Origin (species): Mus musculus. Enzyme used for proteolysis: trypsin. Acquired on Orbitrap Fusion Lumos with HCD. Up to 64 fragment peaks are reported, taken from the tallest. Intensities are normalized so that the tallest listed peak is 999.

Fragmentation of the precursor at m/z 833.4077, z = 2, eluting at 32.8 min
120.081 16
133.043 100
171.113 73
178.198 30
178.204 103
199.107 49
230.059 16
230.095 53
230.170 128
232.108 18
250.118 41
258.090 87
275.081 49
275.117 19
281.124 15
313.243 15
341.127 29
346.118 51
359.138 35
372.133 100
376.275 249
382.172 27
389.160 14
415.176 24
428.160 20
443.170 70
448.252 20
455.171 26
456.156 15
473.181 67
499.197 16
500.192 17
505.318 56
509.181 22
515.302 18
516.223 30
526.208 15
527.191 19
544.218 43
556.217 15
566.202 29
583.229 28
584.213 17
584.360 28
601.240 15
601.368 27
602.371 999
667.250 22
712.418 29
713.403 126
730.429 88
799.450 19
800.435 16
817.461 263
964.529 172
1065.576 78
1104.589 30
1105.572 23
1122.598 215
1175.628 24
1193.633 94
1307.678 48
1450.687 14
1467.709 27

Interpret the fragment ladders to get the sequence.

Given a precursor m/z of 833.4077 and a charge of 2+, the neutral mass equals 1664.801 Da.

y series read C-terminus first; origin at water plus a proton (19.018):
y1 376.275: +357.257 = K(+229.16)
y2 505.318: +129.043 = E
y3 602.371: +97.053 = P
y4 730.429: +128.058 = Q
y5 817.461: +87.032 = S
y6 964.529: +147.068 = F
y7 1065.576: +101.047 = T
y8 1122.598: +57.022 = G
y9 1193.633: +71.035 = A
y10 1307.678: +114.045 = N
y11 1467.709: +160.031 = C(+57.02)
Subtract the last y ion from the whole peptide (MH+): 198.10 = tentatively P + T, order unknown

We read the b series from the N-terminus, starting from a proton (1.007):
b2 199.107: +198.100 = tentatively P + T, order unknown
b3 359.138: +160.031 = C(+57.02)
b4 473.181: +114.043 = N
b5 544.218: +71.037 = A
b6 601.240: +57.022 = G

From these steps alone: [198.100]C[Carbamidomethyl]NAGTFSQPEK[TMT6plex].

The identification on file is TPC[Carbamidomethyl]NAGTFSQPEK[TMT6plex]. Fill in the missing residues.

198.100 = TP (calculated 198.100)
Calculated mass 1664.803 Da; observed 1664.801 Da.

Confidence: 99%
Fragment ions: y1 = 376.275, y2 = 505.318, y3 = 602.371, y4 = 730.429, y5 = 817.461, y6 = 964.529, y7 = 1065.576, y8 = 1122.598, y9 = 1193.633, y10 = 1307.678, y11 = 1467.709, b2 = 199.107, b3 = 359.138, b4 = 473.181, b5 = 544.218, b6 = 601.240, y3-H2O = 584.360, y4-H2O = 712.418, y4-NH3 = 713.403, y5-H2O = 799.450, y5-NH3 = 800.435, y8-H2O = 1104.589, y8-NH3 = 1105.572, y9-H2O = 1175.628, y11-NH3 = 1450.687, b3-H2O = 341.127, b4-H2O = 455.171, b4-NH3 = 456.156, b5-H2O = 526.208, b5-NH3 = 527.191, b6-H2O = 583.229, b6-NH3 = 584.213, a2 = 171.113, a5 = 516.223, PC[Carbamidomethyl]-CO internal = 230.095, PC[Carbamidomethyl] internal = 258.090, C[Carbamidomethyl]N internal = 275.081, C[Carbamidomethyl]NA internal = 346.118, PC[Carbamidomethyl]N internal = 372.133, PC[Carbamidomethyl]NA internal = 443.170, PC[Carbamidomethyl]NAG internal = 500.192, immonium F = 120.081, immonium C(cam) = 133.043, cleaved tag = 230.170